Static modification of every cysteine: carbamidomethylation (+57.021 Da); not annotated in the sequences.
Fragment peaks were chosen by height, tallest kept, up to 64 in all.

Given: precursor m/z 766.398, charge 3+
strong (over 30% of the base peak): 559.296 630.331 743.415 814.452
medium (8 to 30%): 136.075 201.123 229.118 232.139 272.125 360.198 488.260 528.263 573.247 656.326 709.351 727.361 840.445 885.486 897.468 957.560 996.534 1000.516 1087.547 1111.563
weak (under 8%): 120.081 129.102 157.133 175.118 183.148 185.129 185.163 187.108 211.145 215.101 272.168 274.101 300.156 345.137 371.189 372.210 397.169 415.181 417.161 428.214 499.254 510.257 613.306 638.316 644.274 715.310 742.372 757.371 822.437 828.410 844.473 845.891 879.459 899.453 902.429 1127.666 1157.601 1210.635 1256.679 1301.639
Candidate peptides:
  EVADLQALGVDVSDAAIAAQQGR (confident)
Modified residues: none; Formula: C96H161N29O36; Theoretical neutral mass: 2296.1659 Da; Share of listed intensity explained: 84%; Bond coverage: 21 of 22; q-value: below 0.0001; Stretches of unproven order: E1-V2
Fragment matches: {"y1 +R": 175.118, "y2 +G": 232.139, "y3 +Q": 360.198, "y4 +Q": 488.260, "y5 +A": 559.296, "y6 +A": 630.331, "y7 +I": 743.415, "y7(2+)": 372.210, "y8 +A": 814.452, "y9 +A": 885.486, "y10 +D": 1000.516, "y11 +S": 1087.547, "y13 +DV": 1301.639, "b2 +EV": 229.118, "b3 +A": 300.156, "b4 +D": 415.181, "b5 +L": 528.263, "b6 +Q": 656.326, "b7 +A": 727.361, "b8 +L": 840.445, "b9 +G": 897.468, "b10 +V": 996.534, "b11 +D": 1111.563, "b12 +V": 1210.635, "y6-NH3": 613.306, "b4-H2O": 397.169, "b5-H2O": 510.257, "b6-H2O": 638.316, "b7-H2O": 709.351, "b8-H2O": 822.437, "b9-H2O": 879.459, "a2": 201.123, "internal-AL-CO": 157.133, "internal-AL": 185.129, "internal-VS": 187.108, "internal-VD": 215.101, "internal-GVD": 272.125, "internal-SDA": 274.101, "internal-SDAA": 345.137, "internal-GVDV": 371.189, "internal-DVSD": 417.161, "internal-ADLQ": 428.214}

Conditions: Proteolytic enzyme: trypsin. Run on Orbitrap Exploris 480, fragmented with HCD.